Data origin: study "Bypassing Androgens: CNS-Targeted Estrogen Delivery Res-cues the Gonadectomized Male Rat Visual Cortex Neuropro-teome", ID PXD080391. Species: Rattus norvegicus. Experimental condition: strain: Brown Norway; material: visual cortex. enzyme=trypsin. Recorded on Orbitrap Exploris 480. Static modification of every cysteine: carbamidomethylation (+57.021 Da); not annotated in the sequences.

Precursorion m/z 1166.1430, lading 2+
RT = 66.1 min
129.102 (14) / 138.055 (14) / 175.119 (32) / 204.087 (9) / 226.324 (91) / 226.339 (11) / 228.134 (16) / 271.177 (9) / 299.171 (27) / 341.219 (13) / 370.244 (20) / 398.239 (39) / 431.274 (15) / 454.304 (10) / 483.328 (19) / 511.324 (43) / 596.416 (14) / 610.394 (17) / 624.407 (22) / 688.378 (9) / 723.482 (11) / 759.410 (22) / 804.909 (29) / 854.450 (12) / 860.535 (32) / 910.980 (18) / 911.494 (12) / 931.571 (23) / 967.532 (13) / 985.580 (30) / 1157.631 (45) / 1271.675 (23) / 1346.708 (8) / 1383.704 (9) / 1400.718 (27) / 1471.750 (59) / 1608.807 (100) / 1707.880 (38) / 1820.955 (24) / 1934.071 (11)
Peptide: GLGAVILVHAENGDLIAQEQKR (0.99)
Chemical formula: C101H171N31O32; Intensity explained: 82%; Cleavages seen: 15 of 21; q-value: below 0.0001; Organism: Rattus norvegicus; Observed mass: 2330.271 Da
Annotated peaks: 175.119 = y(1); 431.274 = y(3); 688.378 = y(5); 759.410 = y(6); 985.580 = y(8); 1157.631 = y(10); 1271.675 = y(11); 1400.718 = y(12); 1471.750 = y(13); 1608.807 = y(14); 804.909 = y(14)++; 1707.880 = y(15); 854.450 = y(15)++; 1820.955 = y(16); 910.980 = y(16)++; 1934.071 = y(17); 967.532 = y(17)++; 228.134 = b(3); 299.171 = b(4); 398.239 = b(5); 511.324 = b(6); 624.407 = b(7); 723.482 = b(8); 860.535 = b(9); 931.571 = b(10); 1346.708 = b(14); 1383.704 = y(12)-NH3; 271.177 = a(4); 370.244 = a(5); 483.328 = a(6); 596.416 = a(7); 341.219 = int. LGAV